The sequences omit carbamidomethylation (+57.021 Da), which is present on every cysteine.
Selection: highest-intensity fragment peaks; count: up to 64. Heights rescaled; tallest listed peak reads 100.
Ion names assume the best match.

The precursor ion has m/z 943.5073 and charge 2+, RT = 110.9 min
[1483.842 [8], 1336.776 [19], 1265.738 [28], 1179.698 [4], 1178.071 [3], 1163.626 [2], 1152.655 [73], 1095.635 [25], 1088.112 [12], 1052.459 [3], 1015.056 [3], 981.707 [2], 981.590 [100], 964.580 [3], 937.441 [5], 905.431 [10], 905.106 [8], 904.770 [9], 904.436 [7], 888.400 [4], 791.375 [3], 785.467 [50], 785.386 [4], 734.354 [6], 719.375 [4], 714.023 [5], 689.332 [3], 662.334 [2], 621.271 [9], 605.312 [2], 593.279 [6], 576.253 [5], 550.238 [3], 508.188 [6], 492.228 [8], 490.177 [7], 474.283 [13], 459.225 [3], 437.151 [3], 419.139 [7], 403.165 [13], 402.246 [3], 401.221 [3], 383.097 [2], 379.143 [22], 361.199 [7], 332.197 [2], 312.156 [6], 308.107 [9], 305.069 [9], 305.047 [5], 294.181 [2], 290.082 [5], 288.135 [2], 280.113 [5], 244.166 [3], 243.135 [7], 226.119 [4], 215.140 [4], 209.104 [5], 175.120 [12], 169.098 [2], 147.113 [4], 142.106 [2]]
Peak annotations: y1 (175.120), y2 (361.199), y3 (474.283), y6 (785.467), y8 (981.590), y9 (1095.635), y10 (1152.655), y11 (1265.738), y12 (1336.776), y13 (1483.842), b2 (243.135), b3 (403.165), b4 (550.238), b5 (621.271), b6 (734.354), b7 (791.375), b8-NH3 (888.400), a2 (215.140), a5 (593.279), internal CF-CO (280.113), internal EC (290.082), internal PVP (294.181), internal CF (308.107), internal FAL (332.197), internal CFA (379.143), internal ECF-H2O (419.139), internal ECF (437.151), internal CFAL (492.228), internal ECFA (508.188)
Peptide: LECFALGNPVPTILWR, 99%
PTMs: only the fixed ones | Elemental formula: C88H136N22O22S | Theoretical neutral mass: 1884.9920 Da | Error: +4.3 ppm | Share of listed intensity explained: 74% | Backbone bonds with an ion: 11 of 15 | Protein's organism: Mus musculus | Order taken from the database: L1-E2, P9-V10, P11-I13

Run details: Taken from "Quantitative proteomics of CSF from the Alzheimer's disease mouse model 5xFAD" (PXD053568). Sample: Mus musculus. Experimental condition: material: cerebrospinal fluid. Protein digestion was performed with trypsin. Fragmentation: HCD; instrument: Q Exactive HF.